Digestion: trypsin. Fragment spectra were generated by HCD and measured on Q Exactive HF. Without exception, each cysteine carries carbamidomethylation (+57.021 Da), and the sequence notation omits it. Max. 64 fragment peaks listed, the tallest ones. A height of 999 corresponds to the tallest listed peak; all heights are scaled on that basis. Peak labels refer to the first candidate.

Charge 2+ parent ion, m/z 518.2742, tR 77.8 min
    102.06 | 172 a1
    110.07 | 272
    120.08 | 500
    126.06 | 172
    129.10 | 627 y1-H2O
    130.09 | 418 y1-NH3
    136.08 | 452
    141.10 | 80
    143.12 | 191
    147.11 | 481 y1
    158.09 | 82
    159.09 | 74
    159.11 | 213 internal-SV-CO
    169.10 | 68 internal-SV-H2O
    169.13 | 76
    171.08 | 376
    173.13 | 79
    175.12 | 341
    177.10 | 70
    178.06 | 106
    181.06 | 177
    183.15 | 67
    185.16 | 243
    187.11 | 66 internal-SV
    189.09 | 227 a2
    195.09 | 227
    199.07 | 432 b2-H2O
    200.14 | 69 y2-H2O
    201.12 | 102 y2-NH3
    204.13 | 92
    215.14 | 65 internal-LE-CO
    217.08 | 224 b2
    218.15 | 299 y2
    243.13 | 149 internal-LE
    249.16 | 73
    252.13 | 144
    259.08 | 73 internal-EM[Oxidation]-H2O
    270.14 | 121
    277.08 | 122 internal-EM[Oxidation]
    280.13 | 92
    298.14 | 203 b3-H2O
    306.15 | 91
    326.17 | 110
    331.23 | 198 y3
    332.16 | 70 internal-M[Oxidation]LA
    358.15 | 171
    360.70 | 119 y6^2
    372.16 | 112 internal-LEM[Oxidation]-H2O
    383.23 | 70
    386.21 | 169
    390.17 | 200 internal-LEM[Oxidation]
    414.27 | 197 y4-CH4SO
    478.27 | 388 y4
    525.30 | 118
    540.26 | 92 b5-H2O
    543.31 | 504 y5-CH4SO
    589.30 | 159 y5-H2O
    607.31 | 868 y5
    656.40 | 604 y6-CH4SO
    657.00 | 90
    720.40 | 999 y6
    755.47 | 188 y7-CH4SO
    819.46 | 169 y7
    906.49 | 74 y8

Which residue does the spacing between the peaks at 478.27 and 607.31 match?
The residue mass of glutamate (E) is 129.04, which matches the gap of 129.04.

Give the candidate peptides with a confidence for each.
{"ESVLEM[Oxidation]LAK": "confident, 99%"}